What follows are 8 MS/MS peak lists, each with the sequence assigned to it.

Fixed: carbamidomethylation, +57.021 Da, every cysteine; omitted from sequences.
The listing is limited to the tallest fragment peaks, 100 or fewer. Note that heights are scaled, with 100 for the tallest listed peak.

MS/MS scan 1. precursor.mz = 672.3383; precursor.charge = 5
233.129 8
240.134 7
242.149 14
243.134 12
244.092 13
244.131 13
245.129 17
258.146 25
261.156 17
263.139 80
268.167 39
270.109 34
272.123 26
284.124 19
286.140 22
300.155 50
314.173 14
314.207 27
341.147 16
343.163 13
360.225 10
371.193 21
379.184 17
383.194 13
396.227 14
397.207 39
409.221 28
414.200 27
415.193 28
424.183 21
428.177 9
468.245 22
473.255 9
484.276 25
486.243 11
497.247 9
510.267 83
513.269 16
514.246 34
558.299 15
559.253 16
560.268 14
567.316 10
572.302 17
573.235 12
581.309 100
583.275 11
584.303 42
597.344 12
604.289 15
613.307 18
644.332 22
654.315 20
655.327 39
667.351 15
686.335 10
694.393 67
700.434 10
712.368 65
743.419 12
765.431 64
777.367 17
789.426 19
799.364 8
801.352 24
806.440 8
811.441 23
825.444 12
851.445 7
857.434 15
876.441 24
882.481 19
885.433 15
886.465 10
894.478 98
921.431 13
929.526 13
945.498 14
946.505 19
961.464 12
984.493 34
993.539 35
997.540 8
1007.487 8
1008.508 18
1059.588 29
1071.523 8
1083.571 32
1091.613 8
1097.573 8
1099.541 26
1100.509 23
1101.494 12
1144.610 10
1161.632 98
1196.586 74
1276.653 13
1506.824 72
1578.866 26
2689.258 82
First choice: AGVDAVAQLGGSAPGDATMLDALDPAVEALATSFR (very strong)
Matched intensity: 47%
Taxon: Streptomyces rimosus
Order not fixed by the main ion series: A1-D4, G11-A13, P14-L23, P25-A26, S33-R35
Peak identities:
242.149,internal AVA
244.092,internal GDA
268.167,internal PAV
270.109,internal PGD
272.123,internal GVD
284.124,internal DPA
286.140,internal VDA
300.155,internal LDA
314.173,internal EAL
341.147,internal APGD
343.163,b4
371.193,internal AVEA
383.194,internal DPAV
397.207,internal ALDP
409.221,y3
414.200,b5
468.245,internal PAVEA
510.267,y4
513.269,b6
572.302,y11-H2O²⁺
573.235,internal PGDATM
581.309,y5
584.303,b7
694.393,y6
712.368,b8
765.431,y7
825.444,b9
882.481,b10
894.478,y8
993.539,y9
1008.508,b12-H2O
1097.573,b13
1144.610,y11-NH3
1161.632,y11
1276.653,y12

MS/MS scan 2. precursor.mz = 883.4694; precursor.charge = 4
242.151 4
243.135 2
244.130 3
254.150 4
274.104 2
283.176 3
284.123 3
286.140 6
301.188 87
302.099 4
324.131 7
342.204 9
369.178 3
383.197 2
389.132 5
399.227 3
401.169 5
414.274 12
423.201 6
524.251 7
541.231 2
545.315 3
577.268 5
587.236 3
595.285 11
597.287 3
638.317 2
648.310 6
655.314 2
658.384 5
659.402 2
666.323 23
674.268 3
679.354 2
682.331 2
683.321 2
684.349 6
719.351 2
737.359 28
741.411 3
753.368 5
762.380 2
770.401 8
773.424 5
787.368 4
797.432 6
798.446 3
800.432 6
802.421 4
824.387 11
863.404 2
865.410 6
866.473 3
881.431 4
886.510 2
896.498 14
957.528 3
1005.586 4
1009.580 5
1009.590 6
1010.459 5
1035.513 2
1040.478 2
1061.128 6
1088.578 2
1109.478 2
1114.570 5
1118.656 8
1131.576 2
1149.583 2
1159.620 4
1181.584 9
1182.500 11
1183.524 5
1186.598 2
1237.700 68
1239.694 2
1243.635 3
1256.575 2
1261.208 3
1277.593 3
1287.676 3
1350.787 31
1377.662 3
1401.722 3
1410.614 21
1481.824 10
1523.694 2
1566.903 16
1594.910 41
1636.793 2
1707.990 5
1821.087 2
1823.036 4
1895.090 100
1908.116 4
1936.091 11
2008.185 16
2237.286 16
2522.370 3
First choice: GHEVTAAASGEDGLDLLPAFRPDIVLLDLMLPGK (very strong)
Matched intensity: 53%
Taxon: Streptomyces rimosus
Order not fixed by the main ion series: G1-E3, G10-E11, D12-G13, P18-L26, D28-L29, P32-K34
Peak identities:
244.130,internal TAA
274.104,internal SGE
283.176,y3-H2O
286.140,internal DGL
301.188,y3
302.099,internal GED
324.131,b3
342.204,internal LDL
369.178,b8²⁺
389.132,internal SGED
399.227,internal GLDL
401.169,internal DGLD
414.274,y4
423.201,b4
524.251,b5
545.315,y5
577.268,b6-H2O
595.285,b6
648.310,b7-H2O
666.323,b7
684.349,internal PAFRPD
719.351,b8-H2O
737.359,b8
773.424,y7
824.387,b9
863.404,b10-H2O
886.510,y8
1010.459,b11
1061.128,y19²⁺
1118.656,y20²⁺
1182.500,b13
1261.208,y23²⁺
1277.593,b14-H2O
1410.614,b15
1523.694,b16
1636.793,b17
1895.090,y17
2008.185,y18

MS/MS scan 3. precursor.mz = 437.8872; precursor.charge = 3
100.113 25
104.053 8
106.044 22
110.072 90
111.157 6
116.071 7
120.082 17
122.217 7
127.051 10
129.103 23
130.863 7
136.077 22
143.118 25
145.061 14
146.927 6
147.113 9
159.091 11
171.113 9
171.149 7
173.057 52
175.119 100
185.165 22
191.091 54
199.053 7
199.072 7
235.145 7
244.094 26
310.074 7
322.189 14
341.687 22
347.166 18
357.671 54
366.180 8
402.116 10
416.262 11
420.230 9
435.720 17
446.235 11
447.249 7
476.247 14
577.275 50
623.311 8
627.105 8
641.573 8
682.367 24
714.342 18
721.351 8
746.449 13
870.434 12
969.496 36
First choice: DGAVVGVHMVGDR (very strong)
Matched intensity: 56%
Taxon: Streptomyces rimosus
Order not fixed by the main ion series: D1-G2, G6-V7, G11-D12
Peak identities:
104.053,Imm-M
110.072,Imm-H
143.118,internal AV-CO
145.061,a2
171.113,internal AV
173.057,b2
175.119,y1
244.094,b3
347.166,y3
357.671,y6²⁺
435.720,y8²⁺
446.235,y4
476.247,y9-H2O²⁺
577.275,y5
714.342,y6
870.434,y8
969.496,y9

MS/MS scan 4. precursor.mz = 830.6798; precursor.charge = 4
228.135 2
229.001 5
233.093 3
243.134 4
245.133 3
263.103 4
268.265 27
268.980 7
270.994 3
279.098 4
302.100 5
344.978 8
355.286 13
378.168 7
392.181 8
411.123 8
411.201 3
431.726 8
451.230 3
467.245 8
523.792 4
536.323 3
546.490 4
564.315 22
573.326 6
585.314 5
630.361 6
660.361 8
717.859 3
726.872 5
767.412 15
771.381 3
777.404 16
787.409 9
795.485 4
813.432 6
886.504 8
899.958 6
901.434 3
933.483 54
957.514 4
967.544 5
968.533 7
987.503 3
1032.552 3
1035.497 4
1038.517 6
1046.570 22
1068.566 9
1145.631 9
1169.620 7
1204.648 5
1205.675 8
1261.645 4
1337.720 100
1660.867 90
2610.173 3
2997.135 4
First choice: IHEALPSGGALVVYDLMTDPATTTVHDVLQR (very strong)
Matched intensity: 57%
Taxon: Streptomyces rimosus
Order not fixed by the main ion series: I1-A4, P6-G9, Y14-M17, P20-A21, T24-V25, D27-R31
Peak identities:
245.133,internal LM
279.098,internal YD
378.168,internal VYD
392.181,internal YDL
431.726,b9²⁺
451.230,b4
467.245,b10²⁺
523.792,b11²⁺
536.323,a5
564.315,b5
573.326,b12²⁺
585.314,y10²⁺
630.361,y5
660.361,y12-H2O²⁺
717.859,y13-H2O²⁺
726.872,y13²⁺
767.412,y6
777.404,y14²⁺
787.409,b8-H2O
933.483,b10
967.544,y8
1038.517,y18²⁺
1046.570,b11
1068.566,y9
1145.631,b12
1169.620,y10
1337.720,y12

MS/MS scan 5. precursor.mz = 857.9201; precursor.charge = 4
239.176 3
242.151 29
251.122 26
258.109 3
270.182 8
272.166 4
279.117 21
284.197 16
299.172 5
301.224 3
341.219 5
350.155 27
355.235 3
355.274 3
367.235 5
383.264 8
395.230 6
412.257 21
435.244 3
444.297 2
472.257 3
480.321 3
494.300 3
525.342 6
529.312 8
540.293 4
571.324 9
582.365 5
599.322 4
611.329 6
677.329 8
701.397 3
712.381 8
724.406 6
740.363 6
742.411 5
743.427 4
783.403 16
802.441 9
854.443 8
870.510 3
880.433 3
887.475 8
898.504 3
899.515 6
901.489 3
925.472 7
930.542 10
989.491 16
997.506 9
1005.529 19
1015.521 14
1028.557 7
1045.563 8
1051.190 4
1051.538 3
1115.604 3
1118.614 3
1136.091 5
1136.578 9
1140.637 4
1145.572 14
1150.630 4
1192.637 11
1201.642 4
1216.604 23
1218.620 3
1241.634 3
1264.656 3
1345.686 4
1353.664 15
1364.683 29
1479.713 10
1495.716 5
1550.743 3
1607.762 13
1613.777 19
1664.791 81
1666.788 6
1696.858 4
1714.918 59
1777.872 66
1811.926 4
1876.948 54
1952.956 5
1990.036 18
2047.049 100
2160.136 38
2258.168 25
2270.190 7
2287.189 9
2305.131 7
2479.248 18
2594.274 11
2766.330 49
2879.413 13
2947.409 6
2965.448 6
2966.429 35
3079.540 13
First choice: MFAISLGDDGAELRPLEPYHAEEYLAHIDR (very strong)
Matched intensity: 27%
Taxon: Streptomyces rimosus
Order not fixed by the main ion series: M1-F2, G7-D8, G10-R14, P15-E17, P18-Y19, H27-R30
Peak identities:
251.122,a2
258.109,internal GAE
279.117,b2
350.155,b3
540.293,y4
611.329,y5
677.329,y11²⁺
724.406,y6
887.475,y7
989.491,y26³⁺
1145.572,y9
1216.604,y10
1353.664,y11
1613.777,y13
1952.956,y16
2479.248,y21
2594.274,y22
2766.330,y24
2879.413,y25
2966.429,y26
3079.540,y27

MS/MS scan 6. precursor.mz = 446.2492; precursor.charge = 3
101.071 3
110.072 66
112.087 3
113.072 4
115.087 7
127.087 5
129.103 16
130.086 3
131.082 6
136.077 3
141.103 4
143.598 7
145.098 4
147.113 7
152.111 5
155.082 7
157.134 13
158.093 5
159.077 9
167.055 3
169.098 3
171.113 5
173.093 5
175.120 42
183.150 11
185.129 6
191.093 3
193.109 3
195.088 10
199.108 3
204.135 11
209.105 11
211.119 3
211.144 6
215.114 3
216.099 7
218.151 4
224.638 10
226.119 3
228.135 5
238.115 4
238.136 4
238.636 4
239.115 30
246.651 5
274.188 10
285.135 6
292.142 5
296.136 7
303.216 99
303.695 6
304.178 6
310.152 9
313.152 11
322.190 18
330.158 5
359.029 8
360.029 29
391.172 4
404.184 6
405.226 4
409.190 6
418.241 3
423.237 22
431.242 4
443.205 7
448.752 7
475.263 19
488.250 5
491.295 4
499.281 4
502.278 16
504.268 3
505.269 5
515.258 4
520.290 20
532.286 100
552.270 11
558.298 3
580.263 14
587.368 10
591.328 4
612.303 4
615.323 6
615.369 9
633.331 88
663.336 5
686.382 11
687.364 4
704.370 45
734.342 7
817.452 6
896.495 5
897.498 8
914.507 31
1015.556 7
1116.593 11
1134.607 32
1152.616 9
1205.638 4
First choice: LAHTPLATGGDKR (very strong)
Matched intensity: 71%
Taxon: Streptomyces rimosus
Order not fixed by the main ion series: L1-A2
Peak identities:
110.072,Imm-H
112.087,Imm-R-NH3
131.082,internal TG-CO
143.598,y2-NH3²⁺
145.098,internal AT-CO
152.111,y2²⁺
155.082,internal AT-H2O
157.134,a2
158.093,y1-NH3
159.077,internal TG
171.113,internal TP-CO
173.093,internal AT
175.120,y1
183.150,internal PL-CO
185.129,b2
199.108,internal TP
209.105,internal AH
211.119,internal HT-CO
211.144,internal PL
216.099,internal TGG
238.136,y4²⁺
239.115,internal HT
292.142,internal AHT-H2O
303.216,y2
304.178,b3-H2O
310.152,internal AHT
322.190,b3
405.226,b4-H2O
418.241,y3
423.237,b4
448.752,y9-H2O²⁺
475.263,y4
499.281,y10-H2O²⁺
502.278,b5-H2O
515.258,y5-NH3
520.290,b5
532.286,y5
615.323,y6-H2O
615.369,b6-H2O
633.331,y6
704.370,y7
817.452,y8
896.495,y9-H2O
914.507,y9
1015.556,y10
1134.607,y11-H2O
1152.616,y11
1205.638,y12-H2O

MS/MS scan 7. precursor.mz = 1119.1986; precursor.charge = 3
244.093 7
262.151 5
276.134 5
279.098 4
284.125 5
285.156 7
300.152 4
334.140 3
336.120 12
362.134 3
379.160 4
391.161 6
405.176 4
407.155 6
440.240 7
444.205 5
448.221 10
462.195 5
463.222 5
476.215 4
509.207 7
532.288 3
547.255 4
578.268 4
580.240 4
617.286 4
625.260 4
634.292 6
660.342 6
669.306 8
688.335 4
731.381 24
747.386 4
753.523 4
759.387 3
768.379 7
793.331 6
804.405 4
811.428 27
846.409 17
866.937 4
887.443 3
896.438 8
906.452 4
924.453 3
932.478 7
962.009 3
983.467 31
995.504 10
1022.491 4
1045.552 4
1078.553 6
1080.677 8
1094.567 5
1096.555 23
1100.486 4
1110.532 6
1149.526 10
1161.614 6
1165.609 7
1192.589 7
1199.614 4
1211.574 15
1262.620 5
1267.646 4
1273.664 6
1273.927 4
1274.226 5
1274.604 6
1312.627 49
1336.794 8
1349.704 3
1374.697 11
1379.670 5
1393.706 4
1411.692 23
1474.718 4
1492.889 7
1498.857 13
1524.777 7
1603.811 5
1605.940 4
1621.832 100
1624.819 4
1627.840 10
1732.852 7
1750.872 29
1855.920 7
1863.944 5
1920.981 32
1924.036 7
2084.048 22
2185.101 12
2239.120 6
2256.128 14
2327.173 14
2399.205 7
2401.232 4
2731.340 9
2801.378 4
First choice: YDGAFAGEFAAATYGLEPLVTDIHDAQNAATR (very strong)
Matched intensity: 62%
Taxon: Streptomyces rimosus
Order not fixed by the main ion series: Y1-D2, F5-A6, G7-F9, N28-R32
Peak identities:
244.093,internal DGA
276.134,internal GAF
279.098,b2
334.140,internal GEF
336.120,b3
379.160,a4
391.161,internal DGAF
405.176,internal FAGE
407.155,b4
463.222,internal YGLE
532.288,y5
625.260,b6
660.342,y6
731.381,y7
811.428,y15²⁺
846.409,y8
866.937,y16-H2O²⁺
932.478,y17²⁺
983.467,y9
1078.553,y10-H2O
1096.555,y10
1199.614,y23²⁺
1211.574,y11
1312.627,y12
1411.692,y13
1524.777,y14
1603.811,y15-H2O
1621.832,y15
1732.852,y16-H2O
1750.872,y16
1863.944,y17
1920.981,y18
2084.048,y19
2185.101,y20
2239.120,y21-NH3
2256.128,y21
2327.173,y22
2731.340,y26

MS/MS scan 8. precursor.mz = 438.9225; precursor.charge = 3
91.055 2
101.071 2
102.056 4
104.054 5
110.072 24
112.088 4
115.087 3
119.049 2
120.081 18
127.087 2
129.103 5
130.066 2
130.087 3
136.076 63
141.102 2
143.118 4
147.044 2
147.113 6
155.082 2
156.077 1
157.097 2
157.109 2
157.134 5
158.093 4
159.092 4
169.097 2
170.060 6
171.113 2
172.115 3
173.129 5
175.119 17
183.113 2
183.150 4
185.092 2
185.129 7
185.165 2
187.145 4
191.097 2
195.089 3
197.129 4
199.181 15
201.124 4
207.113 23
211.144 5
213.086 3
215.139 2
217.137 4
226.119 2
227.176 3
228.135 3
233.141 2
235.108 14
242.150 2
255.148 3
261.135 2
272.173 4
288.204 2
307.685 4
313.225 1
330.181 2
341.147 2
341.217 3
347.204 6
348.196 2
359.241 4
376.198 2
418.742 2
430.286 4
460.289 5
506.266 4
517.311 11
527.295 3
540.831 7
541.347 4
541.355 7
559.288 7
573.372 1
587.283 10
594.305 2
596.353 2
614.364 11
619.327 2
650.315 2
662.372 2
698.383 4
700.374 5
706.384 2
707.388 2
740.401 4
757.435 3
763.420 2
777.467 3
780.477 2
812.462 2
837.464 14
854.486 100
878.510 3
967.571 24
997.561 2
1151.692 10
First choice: YAIIPSELRPR (very strong)
Matched intensity: 57%
Taxon: Streptomyces rimosus
Order not fixed by the main ion series: S6-E7, L8-R9
Peak identities:
102.056,Imm-E
112.088,Imm-R-NH3
136.076,Imm-Y
157.097,internal PS-CO
157.109,y1-H2O
157.134,internal AI-CO
158.093,y1-NH3
175.119,y1
183.150,internal IP-CO
185.092,internal PS
185.129,internal AI
199.181,internal II-CO
207.113,a2
211.144,internal IP
227.176,internal II
235.108,b2
255.148,y2-NH3
272.173,y2
330.181,b3-H2O
348.196,b3
418.742,y7-H2O²⁺
540.831,y9²⁺
541.355,y4
740.401,y6-NH3
757.435,y6
837.464,y7-NH3
854.486,y7
967.571,y8
1151.692,y10

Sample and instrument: The sample derives from Streptomyces rimosus subsp. rimosus. Proteins were subjected to digestion with trypsin. The spectra were recorded on Q Exactive HF. The software merged each recognised isotope cluster into one peak at charge 1.